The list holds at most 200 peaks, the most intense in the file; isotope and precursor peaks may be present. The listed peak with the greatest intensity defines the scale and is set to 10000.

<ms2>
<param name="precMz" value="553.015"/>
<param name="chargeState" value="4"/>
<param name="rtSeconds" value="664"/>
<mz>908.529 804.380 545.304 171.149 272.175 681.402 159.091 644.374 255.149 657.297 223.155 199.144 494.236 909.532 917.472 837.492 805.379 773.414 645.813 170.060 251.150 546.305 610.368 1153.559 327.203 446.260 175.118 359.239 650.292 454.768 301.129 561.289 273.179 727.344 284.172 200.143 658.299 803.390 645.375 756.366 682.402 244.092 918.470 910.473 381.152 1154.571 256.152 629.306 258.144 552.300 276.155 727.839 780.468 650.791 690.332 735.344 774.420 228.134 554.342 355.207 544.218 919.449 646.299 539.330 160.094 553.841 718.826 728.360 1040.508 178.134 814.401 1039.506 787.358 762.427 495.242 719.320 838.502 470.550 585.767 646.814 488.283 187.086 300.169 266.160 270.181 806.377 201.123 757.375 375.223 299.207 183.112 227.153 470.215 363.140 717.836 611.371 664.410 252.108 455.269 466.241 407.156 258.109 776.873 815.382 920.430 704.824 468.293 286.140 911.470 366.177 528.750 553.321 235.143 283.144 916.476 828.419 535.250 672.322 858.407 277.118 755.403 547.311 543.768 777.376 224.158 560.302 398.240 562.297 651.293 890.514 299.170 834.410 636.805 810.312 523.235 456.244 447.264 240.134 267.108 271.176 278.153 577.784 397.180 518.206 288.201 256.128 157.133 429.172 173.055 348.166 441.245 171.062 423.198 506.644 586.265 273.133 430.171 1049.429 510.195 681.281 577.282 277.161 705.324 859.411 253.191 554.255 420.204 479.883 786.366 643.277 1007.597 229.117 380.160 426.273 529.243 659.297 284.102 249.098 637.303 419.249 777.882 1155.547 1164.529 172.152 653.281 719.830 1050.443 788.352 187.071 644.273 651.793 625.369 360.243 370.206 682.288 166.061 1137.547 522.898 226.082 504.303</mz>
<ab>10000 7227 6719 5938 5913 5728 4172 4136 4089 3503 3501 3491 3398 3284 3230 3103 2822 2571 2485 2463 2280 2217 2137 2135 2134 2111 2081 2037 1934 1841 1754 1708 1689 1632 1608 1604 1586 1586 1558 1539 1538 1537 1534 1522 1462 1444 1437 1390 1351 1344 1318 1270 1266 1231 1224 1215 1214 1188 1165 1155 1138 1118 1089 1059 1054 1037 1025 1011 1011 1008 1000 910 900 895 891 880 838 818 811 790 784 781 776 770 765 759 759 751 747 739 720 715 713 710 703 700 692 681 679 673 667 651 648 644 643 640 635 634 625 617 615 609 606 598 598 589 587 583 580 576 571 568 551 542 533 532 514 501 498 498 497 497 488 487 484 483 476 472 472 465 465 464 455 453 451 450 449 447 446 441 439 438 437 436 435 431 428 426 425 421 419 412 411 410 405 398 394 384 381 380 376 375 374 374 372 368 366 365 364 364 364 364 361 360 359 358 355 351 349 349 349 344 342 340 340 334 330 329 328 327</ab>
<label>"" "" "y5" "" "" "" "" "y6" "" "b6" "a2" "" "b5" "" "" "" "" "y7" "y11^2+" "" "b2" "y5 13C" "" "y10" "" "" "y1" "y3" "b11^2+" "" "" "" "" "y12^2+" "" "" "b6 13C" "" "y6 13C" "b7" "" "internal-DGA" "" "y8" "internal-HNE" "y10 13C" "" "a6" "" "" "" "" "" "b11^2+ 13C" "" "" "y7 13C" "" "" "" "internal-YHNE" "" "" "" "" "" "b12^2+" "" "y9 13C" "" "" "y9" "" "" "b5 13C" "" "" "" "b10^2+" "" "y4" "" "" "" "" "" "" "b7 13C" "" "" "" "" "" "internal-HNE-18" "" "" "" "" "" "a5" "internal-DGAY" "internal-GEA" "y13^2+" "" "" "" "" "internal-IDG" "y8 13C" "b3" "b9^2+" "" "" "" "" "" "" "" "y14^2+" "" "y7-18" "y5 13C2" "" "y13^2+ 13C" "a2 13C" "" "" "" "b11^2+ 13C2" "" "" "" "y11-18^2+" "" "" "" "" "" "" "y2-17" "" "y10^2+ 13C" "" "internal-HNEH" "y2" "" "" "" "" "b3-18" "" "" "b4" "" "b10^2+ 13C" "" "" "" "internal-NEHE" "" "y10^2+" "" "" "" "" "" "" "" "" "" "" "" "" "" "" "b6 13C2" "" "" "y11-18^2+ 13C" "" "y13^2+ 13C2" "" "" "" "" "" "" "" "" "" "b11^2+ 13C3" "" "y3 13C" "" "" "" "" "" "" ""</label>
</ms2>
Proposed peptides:
  HIDGAYVYHNEHEVGEAIR (very high)
Molecular formula: C97H141N29O31; Calculated monoisotopic mass: 2208.0348 Da; Stretches of unproven order: H1-I2
Likely interfering peptide: VVAGVAAALAHK/2 at m/z 553.84, with b2 199.144, b3 270.181, y2 284.172, b4 327.203, y3 355.207, b5 426.273, y4 468.293, y5 539.330, y6 610.368, y7 681.402, y8 780.468, y9 837.492, y10 908.529, y11 1007.597

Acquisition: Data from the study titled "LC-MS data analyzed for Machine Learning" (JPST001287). Biological source: Mus musculus. Experimental condition: strain: C57BL/6; material: liver; health: healthy adult male; extract: tryptic and Lys-C peptides. The protein sample was treated with trypsin for digestion. Recorded on Q Exactive.